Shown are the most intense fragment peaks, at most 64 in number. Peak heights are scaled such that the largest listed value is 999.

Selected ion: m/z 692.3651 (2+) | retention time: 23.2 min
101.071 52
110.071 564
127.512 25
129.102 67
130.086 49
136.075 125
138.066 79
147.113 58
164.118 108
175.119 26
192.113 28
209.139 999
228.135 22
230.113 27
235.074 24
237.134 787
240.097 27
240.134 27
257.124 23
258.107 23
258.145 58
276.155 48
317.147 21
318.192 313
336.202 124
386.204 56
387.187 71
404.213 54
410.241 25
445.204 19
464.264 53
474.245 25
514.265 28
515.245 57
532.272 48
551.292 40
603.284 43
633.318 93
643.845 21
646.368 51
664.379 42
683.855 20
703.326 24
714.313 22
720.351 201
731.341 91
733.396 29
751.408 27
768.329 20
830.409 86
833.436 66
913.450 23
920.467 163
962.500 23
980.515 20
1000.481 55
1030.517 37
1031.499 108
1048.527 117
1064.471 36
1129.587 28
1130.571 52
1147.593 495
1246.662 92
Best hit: HVVQSISTQQEK (near certain, 99%)
PTMs: none
Formula: C58H98N18O21
Monoisotopic mass: 1382.7154 Da
Bonds covered: 11 of 11
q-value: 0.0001
Protein match: ATP synthase peripheral stalk subunit b, mitochondrial (ATP5PB, P24539)
Position in protein: 222-233
Measured neutral mass: 1382.716 Da
Order not shown by the fragments: none
Fragment annotation:
imm. Q	101.071
imm. H	110.071
y1-18	129.102
y1-17	130.086
y1	147.113
a2	209.139
int VQ	228.135
int TQ	230.113
b2	237.134
int QE-18	240.097
int QQ	257.124
int QE	258.107
y2-18	258.145
y2	276.155
int STQ	317.147
b3-18	318.192
b3	336.202
y3-18	386.204
y3-17	387.187
y3	404.213
int STQQ	445.204
b4	464.264
y4-18	514.265
y4-17	515.245
y4	532.272
b5	551.292
y5	633.318
b6-18	646.368
b6	664.379
parent-17^2	683.855
y6-17	703.326
y6	720.351
b7-18	733.396
b7	751.408
y7	833.436
y8	920.467
b9-18	962.500
b9	980.515
y9-18	1030.517
y9-17	1031.499
y9	1048.527
y10-18	1129.587
y10-17	1130.571
y10	1147.593
y11	1246.662

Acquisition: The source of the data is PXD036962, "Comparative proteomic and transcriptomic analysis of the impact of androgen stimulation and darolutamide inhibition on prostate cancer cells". Sample organism: Homo sapiens. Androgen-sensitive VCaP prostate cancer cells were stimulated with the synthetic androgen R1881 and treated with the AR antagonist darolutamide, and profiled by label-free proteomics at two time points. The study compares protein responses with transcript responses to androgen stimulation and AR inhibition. Experimental condition: strain: VCaP; material: prostate cancer cell line. Digested with trypsin. The fragmentation method was HCD, and the measurements were made on Q Exactive Plus.